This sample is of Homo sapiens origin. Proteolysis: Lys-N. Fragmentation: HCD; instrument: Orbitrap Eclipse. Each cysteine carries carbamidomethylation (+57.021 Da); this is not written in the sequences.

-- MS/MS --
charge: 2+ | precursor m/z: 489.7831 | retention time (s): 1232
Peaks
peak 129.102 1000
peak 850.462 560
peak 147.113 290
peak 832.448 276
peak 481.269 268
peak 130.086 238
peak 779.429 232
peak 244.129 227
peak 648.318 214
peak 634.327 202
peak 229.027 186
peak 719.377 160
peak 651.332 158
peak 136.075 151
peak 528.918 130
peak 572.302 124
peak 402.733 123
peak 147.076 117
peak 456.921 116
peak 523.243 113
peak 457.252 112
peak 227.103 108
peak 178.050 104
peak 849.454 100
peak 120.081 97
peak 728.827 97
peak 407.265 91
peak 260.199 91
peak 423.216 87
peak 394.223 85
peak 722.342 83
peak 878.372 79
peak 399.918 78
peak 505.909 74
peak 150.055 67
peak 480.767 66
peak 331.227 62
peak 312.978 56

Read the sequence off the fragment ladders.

Since the precursor at m/z 489.7831 has charge 2+, its neutral mass is 977.552 Da.

From a start of water plus a proton (19.018), the y ions read from the C-terminal end:
y1 147.113: +128.095 = K
y2 260.199: +113.086 = L/I
y3 407.265: +147.066 = F
y5 651.332: +244.067 = a gap that may be D + E (this step gives no order)
y6 779.429: +128.097 = K
y7 850.462: +71.033 = A
The whole peptide (MH+) lies 128.10 above the last y ion, matching K

We read the b series from the N-terminus, starting from a proton (1.007):
b? 572.302: +571.295 = residues left unassigned
b? 719.377: +147.075 = F
b? 832.448: +113.071 = L/I
Beyond the last b ion, up to the whole peptide (MH+, less water): 128.10 = K

Combined: KAK<244.067>FLK. These steps give only the mass of each gap. L stands for leucine or isoleucine, which have the same mass.

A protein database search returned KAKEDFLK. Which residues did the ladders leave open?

- ED: calculated 244.070, observed 244.067
Total: 977.555 Da calculated, 977.552 Da from the precursor.

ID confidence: 99%
Fragment matches:
129.10	y1-H2O+
850.46	y7+
147.11	y1+
832.45	b7+
481.27	precursor-NH3++
130.09	y1-NH3+
779.43	y6+
719.38	b6+
651.33	y5+
572.30	b5+
120.08	F immonium
407.27	y3+
260.20	y2+